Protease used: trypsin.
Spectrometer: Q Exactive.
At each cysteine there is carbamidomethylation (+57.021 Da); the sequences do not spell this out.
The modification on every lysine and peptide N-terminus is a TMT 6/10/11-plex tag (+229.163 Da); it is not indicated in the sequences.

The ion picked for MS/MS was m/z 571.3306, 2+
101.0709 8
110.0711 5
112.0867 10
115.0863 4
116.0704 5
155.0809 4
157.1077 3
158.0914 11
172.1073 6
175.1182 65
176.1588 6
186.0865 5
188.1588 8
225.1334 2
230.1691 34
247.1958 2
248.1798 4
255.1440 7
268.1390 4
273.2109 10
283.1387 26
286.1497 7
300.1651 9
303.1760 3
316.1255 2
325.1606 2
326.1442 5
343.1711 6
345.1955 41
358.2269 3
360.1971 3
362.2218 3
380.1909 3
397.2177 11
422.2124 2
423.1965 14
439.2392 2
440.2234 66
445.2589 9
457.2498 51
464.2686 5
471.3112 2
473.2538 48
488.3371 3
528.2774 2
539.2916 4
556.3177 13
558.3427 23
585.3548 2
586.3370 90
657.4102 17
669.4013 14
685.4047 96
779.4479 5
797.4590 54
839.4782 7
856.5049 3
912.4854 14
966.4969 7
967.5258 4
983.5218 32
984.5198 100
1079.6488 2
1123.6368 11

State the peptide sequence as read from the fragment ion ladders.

A neutral mass of 1140.647 Da follows from the precursor at m/z 571.3306 with charge 2+.

y-ion ladder, read starting at the C-terminus, from H2O plus a proton (19.018):
y1 175.1182: +156.1004 = R
y2 303.1760: +128.0578 = Q
y3 360.1971: +57.0211 = G
y4 457.2498: +97.0527 = P
y5 556.3177: +99.0679 = V
y6 669.4013: +113.0836 = L/I
y7 797.4590: +128.0577 = Q
Whole peptide (MH+) minus the last y ion: 344.19 = D with the terminal +229.16

Here is the b series, read from the N-terminus and starting from a proton (1.007):
b1 345.1955: +344.1882 = D with the terminal +229.16
b2 473.2538: +128.0583 = Q
b3 586.3370: +113.0832 = L/I
b4 685.4047: +99.0677 = V
b6 839.4782: +154.0735 = perhaps G + P (order unknown)
MH+ minus water minus the last b ion: 284.17 = perhaps Q + R (order unknown)

The peptide DQLVPGQR is the match, with a theoretical mass of 1140.645 Da. The mass differences alone cannot distinguish L from I.

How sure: 99%
Labelled peaks: 175.1182 is y1, 303.1760 is y2, 360.1971 is y3, 457.2498 is y4, 556.3177 is y5, 669.4013 is y6, 797.4590 is y7, 345.1955 is b1, 473.2538 is b2, 586.3370 is b3, 685.4047 is b4, 839.4782 is b6, 157.1077 is y1-H2O, 158.0914 is y1-NH3, 286.1497 is y2-NH3, 343.1711 is y3-NH3, 439.2392 is y4-H2O, 440.2234 is y4-NH3, 539.2916 is y5-NH3, 445.2589 is a2, 558.3427 is a3, 657.4102 is a4, 155.0809 is int PG, 186.0865 is int GQ, 283.1387 is int PGQ, 101.0709 is immonium Q, 112.0867 is immonium R-NH3, 230.1691 is whole tag